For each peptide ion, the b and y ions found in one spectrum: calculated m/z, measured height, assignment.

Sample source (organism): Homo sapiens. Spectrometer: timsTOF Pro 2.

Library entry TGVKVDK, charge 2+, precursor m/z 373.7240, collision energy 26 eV
147.113, 72 y1
262.140, 99 y2
361.208, 48 y3
489.303, 100 y4
588.372, 57 y5
645.393, 88 y6

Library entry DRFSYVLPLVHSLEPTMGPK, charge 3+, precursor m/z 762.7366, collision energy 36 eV
272.135, 40 b2
301.187, 37 y3
432.228, 59 y4
441.229, 40 b7²⁺
489.756, 41 b8²⁺
506.236, 27 b4
533.275, 31 y5
546.298, 34 b9²⁺
548.776, 100 y10²⁺
595.832, 51 b10²⁺
598.311, 33 y11²⁺
630.328, 31 y6
664.362, 46 b11²⁺
669.299, 30 b5
703.379, 14 y13²⁺
707.878, 35 b12²⁺
759.371, 23 y7
759.921, 23 y14²⁺
764.420, 15 b13²⁺
768.367, 40 b6
809.455, 13 y15²⁺
828.941, 26 b14²⁺
872.455, 25 y8
881.452, 72 b7
890.987, 38 y16²⁺
927.991, 15 b16²⁺
959.487, 28 y9
1008.037, 7 y18²⁺
1022.022, 23 b18²⁺
1070.548, 38 b19²⁺
1091.588, 49 b9
1096.546, 31 y10
1190.657, 40 b10
1195.614, 22 y11
1308.698, 25 y12
1405.751, 19 y13

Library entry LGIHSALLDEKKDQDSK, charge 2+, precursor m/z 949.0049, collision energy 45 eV
421.256, 9 b4
508.288, 100 b5
579.325, 27 b6
592.257, 22 y5
692.409, 11 b7
720.352, 9 y6
848.447, 31 y7
920.520, 23 b9
977.490, 10 y8
1177.658, 27 b11
1205.601, 61 y10
1318.685, 10 y11
1389.722, 43 y12